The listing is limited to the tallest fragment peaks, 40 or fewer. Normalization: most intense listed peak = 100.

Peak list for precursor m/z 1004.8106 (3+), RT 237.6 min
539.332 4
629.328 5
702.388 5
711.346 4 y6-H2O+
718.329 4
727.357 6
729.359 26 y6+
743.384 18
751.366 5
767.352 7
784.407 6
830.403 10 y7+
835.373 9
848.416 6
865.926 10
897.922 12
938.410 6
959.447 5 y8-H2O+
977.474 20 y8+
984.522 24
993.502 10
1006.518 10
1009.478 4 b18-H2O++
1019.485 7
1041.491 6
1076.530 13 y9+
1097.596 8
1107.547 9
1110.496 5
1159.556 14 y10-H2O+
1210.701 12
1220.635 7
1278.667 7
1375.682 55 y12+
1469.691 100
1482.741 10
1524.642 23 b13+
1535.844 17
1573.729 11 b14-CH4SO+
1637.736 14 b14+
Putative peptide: LFANSTEHM[Oxidation]DFTNIPTTVFTPIEYAH
How sure: low
Neutral mass: 3011.410 Da

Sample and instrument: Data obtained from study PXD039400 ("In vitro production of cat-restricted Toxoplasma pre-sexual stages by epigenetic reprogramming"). Species listed for the study: Homo sapiens and Toxoplasma gondii RH. Infected human fibroblasts were lysed in cell lysis buffer. Proteins were stacked on a NuPAGE gel and digested in-gel with trypsin. NanoLC-MS/MS used a 200 cm µPAC column, a 360-min gradient and a Q Exactive HF. Sample details: strain: RH AP2XII-1 mAID / AP2XI-2 mAID; material: infected human foreskin fibroblast cells; genotype: AP2XII-1 and AP2XI-2 conditional double knockdown (auxin-inducible degron); treatment: indole-3-acetic acid (AP2 depletion); time: 48 h; medium: DMEM with 10% fetal bovine serum. The enzyme used for digestion was trypsin. The measurements were made on Q Exactive HF.